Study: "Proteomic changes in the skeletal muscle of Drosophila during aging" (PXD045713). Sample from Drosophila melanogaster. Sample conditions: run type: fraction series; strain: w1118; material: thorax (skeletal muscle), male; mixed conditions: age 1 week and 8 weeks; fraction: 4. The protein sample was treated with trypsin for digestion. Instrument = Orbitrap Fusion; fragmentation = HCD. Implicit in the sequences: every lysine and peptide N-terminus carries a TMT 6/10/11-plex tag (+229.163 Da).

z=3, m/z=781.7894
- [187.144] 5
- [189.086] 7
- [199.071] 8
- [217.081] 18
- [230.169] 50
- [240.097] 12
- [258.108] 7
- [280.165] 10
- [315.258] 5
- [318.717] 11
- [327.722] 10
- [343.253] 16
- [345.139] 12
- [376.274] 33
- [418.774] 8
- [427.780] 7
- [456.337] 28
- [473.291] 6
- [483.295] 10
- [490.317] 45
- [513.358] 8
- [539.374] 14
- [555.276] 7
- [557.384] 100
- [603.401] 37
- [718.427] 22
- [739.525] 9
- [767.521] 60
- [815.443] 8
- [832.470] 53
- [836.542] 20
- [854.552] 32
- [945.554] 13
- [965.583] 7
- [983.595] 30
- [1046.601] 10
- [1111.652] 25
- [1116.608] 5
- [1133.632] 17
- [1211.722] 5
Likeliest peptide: LLTPLSEQVSTINDLNK (0.99)
PTMs: only the fixed ones | Chemical formula: C98[13C]8H181N23[15N]2O33 | Bond coverage: 15 of 16 | Source protein: Aminopeptidase (CG11955, Q95SR0) | Location: 863-879 | Organism: Drosophila melanogaster | Order taken from the database: P4-L5
Ion assignments:
int(ST): 189.086
int(SE-H2O): 199.071
int(SE): 217.081
intact tag: 230.169
int(EQ-H2O): 240.097
int(EQ): 258.108
a1: 315.258
b1: 343.253
int(SEQ): 345.139
y1: 376.274
b2: 456.337
y2: 490.317
b3-H2O: 539.374
int(PLSEQ): 555.276
b3: 557.384
y3: 603.401
y4: 718.427
a5: 739.525
b5: 767.521
y5-NH3: 815.443
y5: 832.470
b6-H2O: 836.542
b6: 854.552
y6: 945.554
b7-H2O: 965.583
b7: 983.595
y7: 1046.601
b8: 1111.652
y8-NH3: 1116.608
y8: 1133.632